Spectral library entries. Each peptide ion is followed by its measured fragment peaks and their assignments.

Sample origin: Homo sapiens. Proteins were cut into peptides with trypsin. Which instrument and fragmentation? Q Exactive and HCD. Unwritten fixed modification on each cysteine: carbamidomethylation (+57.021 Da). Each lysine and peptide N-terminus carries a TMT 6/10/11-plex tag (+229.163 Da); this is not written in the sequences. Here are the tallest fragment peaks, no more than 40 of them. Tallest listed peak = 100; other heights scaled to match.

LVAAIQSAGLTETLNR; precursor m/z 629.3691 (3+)
101.071/18% [imm Q]
104.053/7%
110.072/54%
120.081/74%
136.076/14%
158.093/7% [y1-NH3]
159.092/9%
175.119/29% [y1]
198.088/12%
230.171/68% [whole tag]
248.181/44%
343.255/17% [b1]
376.276/46%
379.209/8%
442.324/13% [b2]
473.329/8%
503.295/14% [y4]
513.361/39% [b3]
539.340/25%
570.346/8%
580.367/9%
584.398/100% [b4]
588.356/20%
607.293/23%
632.334/13% [y5]
654.367/19%
659.432/7%
687.426/40%
697.483/34% [b5]
733.384/24% [y6]
761.367/17%
834.494/29%
846.465/13% [y7]
874.449/11%
903.491/26% [y8]
974.533/8% [y9]
1061.560/13% [y10]
1099.549/10%
1100.555/12%
1102.567/10%
Confidence: 0.99

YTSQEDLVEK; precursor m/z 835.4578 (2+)
121.029/17%
138.055/16%
144.066/15%
167.034/20%
168.066/9%
186.077/21%
188.160/9%
197.045/16%
204.087/28%
230.171/100% [whole tag]
274.093/60%
292.104/13%
331.218/11%
345.196/14%
365.238/10% [a1]
376.276/73% [y1]
393.235/17% [b1]
446.245/11%
473.330/29%
474.241/22%
505.320/15% [y2]
517.283/10%
545.284/32%
570.383/96%
604.388/9% [y3]
658.363/36%
715.388/9%
717.475/14% [y4]
741.400/15%
759.410/39%
769.965/84%
780.519/17%
881.573/10%
941.558/9%
953.443/27% [b6]
969.550/24%
1066.517/10% [b7]
1125.566/12%
1511.770/9%
1512.777/16%
Confidence: 0.99

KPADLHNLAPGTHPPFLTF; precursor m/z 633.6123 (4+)
110.072/100% [imm H]
120.081/45% [imm F]
136.076/10%
156.077/6%
166.087/12% [y1]
230.171/41% [whole tag]
248.181/34%
267.134/6% [y2]
342.181/8% [internal-PPF]
361.211/10%
365.194/7% [internal-LHN]
374.238/25% [b6 3+]
376.276/37%
407.736/6%
409.758/10%
412.249/34% [b7 3+]
418.764/9%
427.273/6%
435.273/8%
435.777/67% [b4 2+]
438.267/5%
443.253/6%
460.280/19%
492.319/47% [b5 2+]
538.301/7%
539.343/16%
546.852/11%
560.849/19% [b6 2+]
573.366/17%
587.431/5% [b1]
617.871/20% [b7 2+]
636.393/19%
660.417/7%
674.413/9% [b8 2+]
709.933/10% [b9 2+]
721.393/24% [y6]
769.432/9%
784.472/6%
870.545/9% [b4]
1113.574/6% [y10]
Confidence: 0.99

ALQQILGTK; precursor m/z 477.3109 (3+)
101.071/42% [imm Q]
110.072/18%
120.081/12%
159.093/4%
188.160/6%
197.128/7%
230.171/91% [whole tag]
240.099/8%
248.181/15%
257.681/5%
258.671/7% [y3-H2O 2+]
263.139/28%
271.679/17%
273.213/12% [a1]
301.208/48% [b1]
376.276/37% [y1]
386.253/10%
386.304/11%
414.292/100% [b2]
431.319/23%
514.356/10% [a3]
516.335/15% [y3-H2O]
526.319/7%
534.346/84% [y3]
541.350/5%
542.351/92% [b3]
559.377/16%
568.367/12%
569.886/4%
583.885/5%
629.422/9% [y4-H2O]
642.415/21% [a4]
647.430/45% [y4]
669.407/5%
670.409/92% [b4]
691.386/4%
696.422/10%
755.488/6%
760.505/5%
783.496/12% [b5]
Confidence: 0.99

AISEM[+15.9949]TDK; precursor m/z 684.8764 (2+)
110.072/5%
112.087/5%
175.119/19%
188.160/6%
230.171/65% [whole tag]
272.137/7%
273.213/10% [a1]
301.209/18% [b1]
362.206/7%
376.277/31% [y1]
386.301/5% [a2]
390.203/8%
414.293/10% [b2]
433.298/21%
491.305/8% [y2]
501.324/6% [b3]
548.324/5%
588.351/7%
602.378/7% [a4]
609.860/5%
630.372/8% [b4]
638.831/16%
651.854/18%
652.878/100% [precursor-CH4SO 2+]
654.816/12%
675.402/6%
675.821/5%
780.323/6%
822.372/6%
867.351/8%
891.466/9% [y6-CH4SO]
929.480/12% [b7-CH4SO]
937.396/9%
980.445/5%
1004.544/5% [y7-CH4SO]
1146.622/10%
1147.626/20%
1210.554/9%
1211.552/16%
1212.548/18%
Confidence: 0.99